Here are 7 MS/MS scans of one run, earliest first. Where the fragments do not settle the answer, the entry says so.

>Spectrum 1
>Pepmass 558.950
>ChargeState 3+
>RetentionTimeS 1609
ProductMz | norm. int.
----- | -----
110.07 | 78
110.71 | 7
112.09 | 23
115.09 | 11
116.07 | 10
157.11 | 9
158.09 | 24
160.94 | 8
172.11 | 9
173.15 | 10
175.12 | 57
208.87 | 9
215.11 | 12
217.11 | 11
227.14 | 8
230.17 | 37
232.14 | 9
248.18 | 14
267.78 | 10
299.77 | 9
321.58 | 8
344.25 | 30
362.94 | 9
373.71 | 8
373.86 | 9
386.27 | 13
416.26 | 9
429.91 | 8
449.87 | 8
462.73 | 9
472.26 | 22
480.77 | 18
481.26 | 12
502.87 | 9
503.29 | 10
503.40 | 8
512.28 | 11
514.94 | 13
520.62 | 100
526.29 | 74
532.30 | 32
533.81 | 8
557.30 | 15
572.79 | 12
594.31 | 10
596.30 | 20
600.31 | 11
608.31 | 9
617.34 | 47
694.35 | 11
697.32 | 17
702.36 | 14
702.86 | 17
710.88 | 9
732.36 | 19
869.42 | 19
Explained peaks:
ion	m/z
y1	175.12
y2	232.14
y4	416.26
y5	503.29
y6	617.34
y7	732.36
y8	869.42
b1	386.27
y1-H2O	157.11
y1-NH3	158.09
y2-NH3	215.11
y6-NH3	600.31
y11-H3PO4++	596.30
b6-H3PO4++	480.77
precursor-H3PO4+++	526.29
H immonium	110.07
R-NH3 immonium	112.09
cleaved tag	230.17
Leading candidate: (+229.16)-RPS(+79.97)RHDNSAIGR, probability 0.99
Formula: C62[13C]4H113N25[15N]O23P; Calculated mass: 1673.8314 Da; Intensity explained: 48%; Observed mass: 1673.828 Da; Order not fixed by the main ion series: P2-R4, A9-I10

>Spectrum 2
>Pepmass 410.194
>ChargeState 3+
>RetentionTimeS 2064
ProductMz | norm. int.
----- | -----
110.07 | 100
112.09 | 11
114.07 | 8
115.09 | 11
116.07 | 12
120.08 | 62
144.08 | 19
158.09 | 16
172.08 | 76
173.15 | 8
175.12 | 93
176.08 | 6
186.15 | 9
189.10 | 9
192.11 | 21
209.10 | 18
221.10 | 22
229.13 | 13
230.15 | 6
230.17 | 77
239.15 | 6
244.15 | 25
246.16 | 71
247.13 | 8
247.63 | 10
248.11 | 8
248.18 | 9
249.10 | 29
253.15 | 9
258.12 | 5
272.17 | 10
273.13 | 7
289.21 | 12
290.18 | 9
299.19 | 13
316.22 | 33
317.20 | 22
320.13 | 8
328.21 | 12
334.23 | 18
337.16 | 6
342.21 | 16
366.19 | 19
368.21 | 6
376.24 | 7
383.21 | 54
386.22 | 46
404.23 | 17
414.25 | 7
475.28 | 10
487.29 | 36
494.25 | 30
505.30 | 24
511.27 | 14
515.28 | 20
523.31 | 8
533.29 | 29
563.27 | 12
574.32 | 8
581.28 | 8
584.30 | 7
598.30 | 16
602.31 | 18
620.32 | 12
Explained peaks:
ion	m/z
y1	175.12
y2	246.16
y3	383.21
y3++	192.11
y4	511.27
y5	598.30
b1	317.20
y1-NH3	158.09
y2-NH3	229.13
y3-NH3	366.19
y4-NH3	494.25
y4-NH3++	247.63
y5-NH3	581.28
b2-H3PO4	386.22
b3-H3PO4	533.29
b4-H3PO4	620.32
a1	289.21
internal HA	209.10
internal QHA	337.16
H immonium	110.07
R-NH3 immonium	112.09
F immonium	120.08
cleaved tag	230.17
Leading candidate: (+229.16)-SS(+79.97)FSQHAR, probability 0.80; or (+229.16)-S(+79.97)SFSQHAR, probability 0.15
Positional isomers that this scan does not fully resolve.
Observed mass: 1227.560 Da

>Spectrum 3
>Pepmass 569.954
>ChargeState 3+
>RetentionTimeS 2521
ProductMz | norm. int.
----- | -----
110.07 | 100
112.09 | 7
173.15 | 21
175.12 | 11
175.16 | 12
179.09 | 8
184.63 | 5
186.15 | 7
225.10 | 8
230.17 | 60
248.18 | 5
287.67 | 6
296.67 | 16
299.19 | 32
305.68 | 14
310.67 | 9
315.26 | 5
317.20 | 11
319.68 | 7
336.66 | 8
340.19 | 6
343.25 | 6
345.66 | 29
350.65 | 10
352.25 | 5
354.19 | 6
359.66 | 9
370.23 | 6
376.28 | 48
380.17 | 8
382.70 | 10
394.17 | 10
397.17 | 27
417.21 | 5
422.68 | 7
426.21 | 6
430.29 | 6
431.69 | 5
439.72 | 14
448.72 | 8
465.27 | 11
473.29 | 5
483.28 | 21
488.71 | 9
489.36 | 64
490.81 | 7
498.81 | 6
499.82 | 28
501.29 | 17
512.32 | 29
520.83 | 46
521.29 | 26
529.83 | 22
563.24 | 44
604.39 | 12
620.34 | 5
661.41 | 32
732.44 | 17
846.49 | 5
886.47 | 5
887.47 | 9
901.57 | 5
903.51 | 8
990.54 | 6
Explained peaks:
ion	m/z
y1	376.28
y2	489.36
y3	604.39
y4	661.41
y5	732.44
y6	846.49
y7	903.51
y8	990.54
b1	397.17
b4++	359.66
b6++	431.69
b7++	488.71
y7-NH3	886.47
b3-H3PO4	483.28
b3-H2O	563.24
b4-H3PO4	620.34
b4-H3PO4++	310.67
b4-H2O++	350.65
b5-H3PO4++	354.19
b5-H2O++	394.17
b6-H3PO4++	382.70
b6-H2O++	422.68
b7-H3PO4++	439.72
internal SH	225.10
H immonium	110.07
cleaved tag	230.17
Leading candidate: (+229.16)-S(+79.97)PSHSGNAGDLK(+229.16), probability 0.98
Formula: C63[13C]8H117N18[15N]2O26P; Calculated mass: 1706.8395 Da; Intensity explained: 54%; Observed mass: 1706.840 Da; Order not fixed by the main ion series: P2-H4

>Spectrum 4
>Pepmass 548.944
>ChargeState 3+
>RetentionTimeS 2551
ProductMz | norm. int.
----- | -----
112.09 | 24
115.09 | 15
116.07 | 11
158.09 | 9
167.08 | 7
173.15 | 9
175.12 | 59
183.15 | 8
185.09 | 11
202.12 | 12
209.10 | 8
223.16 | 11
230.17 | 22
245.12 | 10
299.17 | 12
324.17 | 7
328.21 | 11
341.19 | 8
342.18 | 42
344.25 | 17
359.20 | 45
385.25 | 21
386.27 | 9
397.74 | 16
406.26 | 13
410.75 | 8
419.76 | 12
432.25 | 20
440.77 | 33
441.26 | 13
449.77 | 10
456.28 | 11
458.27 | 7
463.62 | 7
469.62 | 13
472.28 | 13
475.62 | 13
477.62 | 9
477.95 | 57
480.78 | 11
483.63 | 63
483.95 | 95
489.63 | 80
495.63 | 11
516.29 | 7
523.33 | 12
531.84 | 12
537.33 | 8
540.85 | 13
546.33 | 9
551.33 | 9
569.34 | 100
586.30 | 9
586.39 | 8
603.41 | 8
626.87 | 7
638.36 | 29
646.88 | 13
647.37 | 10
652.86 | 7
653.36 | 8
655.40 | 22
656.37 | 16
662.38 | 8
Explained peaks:
ion	m/z
y1	175.12
y3	359.20
y4	472.28
y5	569.34
b1	386.27
b3	586.39
y1-NH3	158.09
y2-NH3	245.12
y3-H2O	341.19
y3-NH3	342.18
y5-H2O	551.33
y6-H3PO4	638.36
b2-NH3	456.28
b4-H3PO4	655.40
b4-H3PO4++	328.21
b5-H3PO4++	406.26
precursor-H3PO4+++	516.29
R-NH3 immonium	112.09
cleaved tag	230.17
Leading candidate: (+229.16)-RSLS(+79.97)RS(+79.97)PLPSR, probability 0.90; or (+229.16)-RS(+79.97)LSRS(+79.97)PLPSR, probability 0.05
Positional isomers that this scan does not fully resolve.
Formula: C60[13C]4H116N21[15N]O24P2; Calculated mass: 1643.8113 Da; Intensity explained: 37%; Observed mass: 1643.810 Da; Order not fixed by the main ion series: S2-L3, S4-S6, P9-S10

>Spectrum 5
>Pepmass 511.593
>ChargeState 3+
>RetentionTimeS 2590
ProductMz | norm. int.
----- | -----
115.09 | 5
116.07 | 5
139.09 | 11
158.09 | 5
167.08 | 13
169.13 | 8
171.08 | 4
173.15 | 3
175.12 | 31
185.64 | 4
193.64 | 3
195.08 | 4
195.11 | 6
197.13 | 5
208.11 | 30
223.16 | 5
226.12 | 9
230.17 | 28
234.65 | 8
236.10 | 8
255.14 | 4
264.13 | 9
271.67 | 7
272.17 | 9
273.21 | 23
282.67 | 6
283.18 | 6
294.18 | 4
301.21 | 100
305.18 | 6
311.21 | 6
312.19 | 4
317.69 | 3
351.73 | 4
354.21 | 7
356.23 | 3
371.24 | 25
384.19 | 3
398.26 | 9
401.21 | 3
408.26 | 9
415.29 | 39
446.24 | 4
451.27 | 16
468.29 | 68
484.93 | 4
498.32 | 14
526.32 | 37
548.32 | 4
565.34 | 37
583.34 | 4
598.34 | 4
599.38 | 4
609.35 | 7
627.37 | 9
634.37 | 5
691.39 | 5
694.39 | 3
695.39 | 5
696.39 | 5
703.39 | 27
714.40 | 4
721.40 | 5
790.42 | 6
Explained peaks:
ion	m/z
y1	175.12
y3	371.24
y4	468.29
y4++	234.65
y5	565.34
y5++	283.18
b1	301.21
b2	398.26
b3	526.32
b4	627.37
b5	714.40
y1-NH3	158.09
y3-NH3	354.21
y4-NH3	451.27
y5-NH3	548.32
y6-H3PO4	634.37
y6-H3PO4++	317.69
y7-H3PO4	721.40
b4-H2O	609.35
b5-H2O	696.39
a1	273.21
a3	498.32
internal PV-CO	169.13
internal PP	195.11
internal PV	197.13
internal PQ	226.12
internal PPV	294.18
cleaved tag	230.17
Leading candidate: (+229.16)-APQTSSS(+79.97)PPPVR, probability 0.98
Formula: C60[13C]4H107N17[15N]O23P; Calculated mass: 1531.7599 Da; Intensity explained: 64%; Observed mass: 1531.757 Da; Order not fixed by the main ion series: S6-S7, P10-V11

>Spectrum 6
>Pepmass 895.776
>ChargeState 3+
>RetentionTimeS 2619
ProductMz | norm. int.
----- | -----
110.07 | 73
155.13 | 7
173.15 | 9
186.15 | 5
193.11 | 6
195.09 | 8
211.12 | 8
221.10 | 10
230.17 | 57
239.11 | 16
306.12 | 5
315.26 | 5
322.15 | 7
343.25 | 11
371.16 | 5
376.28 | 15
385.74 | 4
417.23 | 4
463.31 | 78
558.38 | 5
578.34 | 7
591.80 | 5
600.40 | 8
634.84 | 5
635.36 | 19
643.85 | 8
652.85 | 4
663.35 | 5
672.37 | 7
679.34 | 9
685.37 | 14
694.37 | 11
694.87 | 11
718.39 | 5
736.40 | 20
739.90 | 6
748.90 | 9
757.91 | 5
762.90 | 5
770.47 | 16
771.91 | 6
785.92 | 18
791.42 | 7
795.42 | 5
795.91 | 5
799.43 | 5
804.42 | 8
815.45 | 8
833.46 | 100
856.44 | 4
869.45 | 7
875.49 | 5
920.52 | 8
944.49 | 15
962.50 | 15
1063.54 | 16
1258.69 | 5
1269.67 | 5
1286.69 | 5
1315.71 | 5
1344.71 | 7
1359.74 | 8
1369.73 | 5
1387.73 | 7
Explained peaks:
ion	m/z
y1	376.28
y2	463.31
y3	578.34
y4	635.36
y5	736.40
y6	833.46
y6++	417.23
y7	962.50
y8	1063.54
b1	343.25
b3	600.40
y5-H2O	718.39
y6-H2O	815.45
y7-H2O	944.49
y9-H2O++	591.80
b5-H3PO4	770.47
b5-H3PO4++	385.74
b10-H3PO4	1286.69
b10-H3PO4++	643.85
b11-H3PO4	1387.73
b11-H3PO4++	694.37
b12-H3PO4++	762.90
a1	315.26
internal TH-CO	211.12
internal TH-H2O	221.10
internal TH	239.11
internal PTGD	371.16
H immonium	110.07
cleaved tag	230.17
b11-H3PO4++ 13C	694.87
Leading candidate: (+229.16)-LTRTS(+79.97)GETTQTHTEPTGDSK(+229.16), probability 0.60; or (+229.16)-LTRT(+79.97)SGETTQTHTEPTGDSK(+229.16), probability 0.20; or (+229.16)-LT(+79.97)RTSGETTQTHTEPTGDSK(+229.16), probability 0.05
Positional isomers that this scan does not fully resolve.
Observed mass: 2684.306 Da

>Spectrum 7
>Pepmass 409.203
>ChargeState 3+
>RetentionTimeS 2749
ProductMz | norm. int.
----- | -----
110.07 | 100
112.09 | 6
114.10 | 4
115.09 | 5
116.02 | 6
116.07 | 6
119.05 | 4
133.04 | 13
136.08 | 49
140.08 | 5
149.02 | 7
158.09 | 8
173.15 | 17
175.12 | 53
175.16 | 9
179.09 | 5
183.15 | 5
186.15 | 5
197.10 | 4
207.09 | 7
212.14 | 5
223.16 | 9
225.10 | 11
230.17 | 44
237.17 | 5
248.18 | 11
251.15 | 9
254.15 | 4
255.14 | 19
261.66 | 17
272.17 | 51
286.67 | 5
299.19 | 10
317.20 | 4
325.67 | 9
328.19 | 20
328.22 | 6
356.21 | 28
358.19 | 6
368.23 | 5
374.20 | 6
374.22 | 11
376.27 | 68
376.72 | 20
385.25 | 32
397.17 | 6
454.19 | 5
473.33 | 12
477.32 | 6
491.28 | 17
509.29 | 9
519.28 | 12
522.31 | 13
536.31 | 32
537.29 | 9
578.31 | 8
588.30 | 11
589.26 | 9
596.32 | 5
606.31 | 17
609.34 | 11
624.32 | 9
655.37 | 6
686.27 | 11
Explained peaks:
ion	m/z
y1	175.12
y2	272.17
y3	385.25
y4	522.31
y4++	261.66
y5	609.34
b1	397.17
b2	454.19
y1-NH3	158.09
y2-NH3	255.14
y3-NH3	368.23
b2-H3PO4	356.21
b3-H3PO4	519.28
b4-H3PO4	606.31
b4-H2O	686.27
a3	589.26
internal SH-CO	197.10
internal SH-H2O	207.09
internal HL-CO	223.16
internal SH	225.10
internal HL	251.15
H immonium	110.07
R-NH3 immonium	112.09
Y immonium	136.08
cleaved tag	230.17
Leading candidate: (+229.16)-S(+79.97)GYSHLPR, probability 0.98
Formula: C48[13C]4H82N14[15N]O17P; Calculated mass: 1224.5855 Da; Intensity explained: 57%; Observed mass: 1224.587 Da; Order not fixed by the main ion series: none

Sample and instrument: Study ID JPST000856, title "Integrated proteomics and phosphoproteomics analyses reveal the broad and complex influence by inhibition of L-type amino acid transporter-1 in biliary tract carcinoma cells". The sample comes from Homo sapiens. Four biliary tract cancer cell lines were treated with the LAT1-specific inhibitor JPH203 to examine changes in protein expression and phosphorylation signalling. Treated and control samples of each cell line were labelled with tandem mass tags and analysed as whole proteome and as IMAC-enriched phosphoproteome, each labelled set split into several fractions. Cleavage enzyme: trypsin. The instrument in this experiment was Q Exactive.